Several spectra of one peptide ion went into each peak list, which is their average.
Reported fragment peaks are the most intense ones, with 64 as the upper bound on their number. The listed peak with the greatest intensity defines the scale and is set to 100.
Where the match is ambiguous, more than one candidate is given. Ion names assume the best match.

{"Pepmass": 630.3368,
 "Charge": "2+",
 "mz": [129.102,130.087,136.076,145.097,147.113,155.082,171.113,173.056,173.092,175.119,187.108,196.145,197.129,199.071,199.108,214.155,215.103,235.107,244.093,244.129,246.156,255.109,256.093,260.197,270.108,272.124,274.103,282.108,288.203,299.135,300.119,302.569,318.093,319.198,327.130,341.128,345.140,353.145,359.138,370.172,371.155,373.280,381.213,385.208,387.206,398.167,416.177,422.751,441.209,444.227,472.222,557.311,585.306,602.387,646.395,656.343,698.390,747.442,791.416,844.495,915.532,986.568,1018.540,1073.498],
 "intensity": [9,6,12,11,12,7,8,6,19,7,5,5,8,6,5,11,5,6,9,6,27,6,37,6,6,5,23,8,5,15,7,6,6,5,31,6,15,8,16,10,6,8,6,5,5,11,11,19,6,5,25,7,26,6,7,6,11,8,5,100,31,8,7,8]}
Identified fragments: 147.113 y1+ +K | 260.197 y2+ +L | 373.280 y3+ +L | 646.395 y5+ +C[Carbamidomethyl]I | 747.442 y6+ +T | 844.495 y7+ +P | 422.751 y7++ | 915.532 y8+ +A | 986.568 y9+ +A | 173.056 b2+ +GD | 274.103 b3+ +T | 345.140 b4+ +A | 416.177 b5+ +A | 129.102 y1-H2O+ | 130.087 y1-NH3+ | 256.093 b3-H2O+ | 327.130 b4-H2O+ | 398.167 b5-H2O+ | 145.097 internal-TA-CO | 155.082 internal-TA-H2O | 171.113 internal-PT-CO | 173.092 internal-TA | 199.108 internal-PT | 244.129 internal-TAA | 341.128 internal-PTC[Carbamidomethyl]-H2O | 359.138 internal-PTC[Carbamidomethyl] | 387.206 internal-C[Carbamidomethyl]IL | 472.222 internal-PTC[Carbamidomethyl]I | 585.306 internal-PTC[Carbamidomethyl]IL | 698.390 internal-PTC[Carbamidomethyl]ILL
Proposed peptide: GDTAAPTC[Carbamidomethyl]ILLK, secure, 99%
Theoretical neutral mass: 1258.6591 Da
Matched intensity: 66%
Backbone bonds with an ion: 9 of 11
Residues the ladder does not order: G1-D2, C8-I9

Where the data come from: Organism of origin: Escherichia coli. MS2 fragmentation method: HCD.